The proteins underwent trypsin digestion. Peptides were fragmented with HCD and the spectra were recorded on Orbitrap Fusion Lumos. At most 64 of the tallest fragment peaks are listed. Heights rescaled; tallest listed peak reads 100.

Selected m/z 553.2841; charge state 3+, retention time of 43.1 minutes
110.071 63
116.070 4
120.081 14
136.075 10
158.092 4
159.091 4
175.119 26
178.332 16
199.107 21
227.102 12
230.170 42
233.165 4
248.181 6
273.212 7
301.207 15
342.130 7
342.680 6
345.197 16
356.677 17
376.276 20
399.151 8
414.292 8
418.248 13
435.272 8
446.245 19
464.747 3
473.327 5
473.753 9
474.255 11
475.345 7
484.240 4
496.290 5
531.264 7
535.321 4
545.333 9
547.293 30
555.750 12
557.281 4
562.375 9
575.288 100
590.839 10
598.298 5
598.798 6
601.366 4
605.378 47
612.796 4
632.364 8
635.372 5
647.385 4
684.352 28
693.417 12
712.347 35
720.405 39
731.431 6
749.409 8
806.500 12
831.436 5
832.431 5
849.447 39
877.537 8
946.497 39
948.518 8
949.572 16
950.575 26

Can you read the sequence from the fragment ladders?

For the precursor at m/z 553.2841 in charge state 3+, the neutral mass is 1656.830 Da.

In the y series, reading runs from the C-terminus and begins at water plus a proton (19.018):
y1 175.119: +156.101 = R
y3 435.272: +260.153 = tentatively F + L/I, order unknown
y5 605.378: +170.106 = tentatively A + V, or G + L/I, order unknown
y6 720.405: +115.027 = D
y7 849.447: +129.042 = E
y8 946.497: +97.050 = P
From the end of the y ladder to the whole peptide (MH+): 711.34 = a stretch that the mass alone does not identify

b series from the N-terminal end, starting value H+ (1.007):
b1 345.197: +344.190 = D with the terminal +229.16
b2 446.245: +101.048 = T
b3 575.288: +129.043 = E
b4 712.347: +137.059 = H

Together the steps give [+229.1629]-DTEHPED[170.106 Da][260.153 Da]R, with each open stretch written as its mass.

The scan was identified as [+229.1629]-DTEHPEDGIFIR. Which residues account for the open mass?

Gap 170.106 -> GI (170.106)
Gap 260.153 -> FI (260.152)
Total: 1656.831 Da calculated, 1656.830 Da from the precursor.

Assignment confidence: 0.99
Explained peaks: 110.07 H immonium | 120.08 F immonium | 158.09 y1-17 | 175.12 y1 | 199.11 int PE-28 | 227.10 int PE | 230.17 tag ion | 342.13 int PED | 345.20 b1 | 356.68 b4^2 | 399.15 int PEDG | 418.25 a2 | 435.27 y3 | 446.25 b2 | 464.75 y8-18^2 | 473.75 y8^2 | 474.26 y8^2 M+1 | 547.29 a3 | 555.75 b8^2 | 557.28 b3-18 | 575.29 b3 | 605.38 y5 | 684.35 a4 | 712.35 b4 | 720.41 y6 | 831.44 y7-18 | 849.45 y7 | 946.50 y8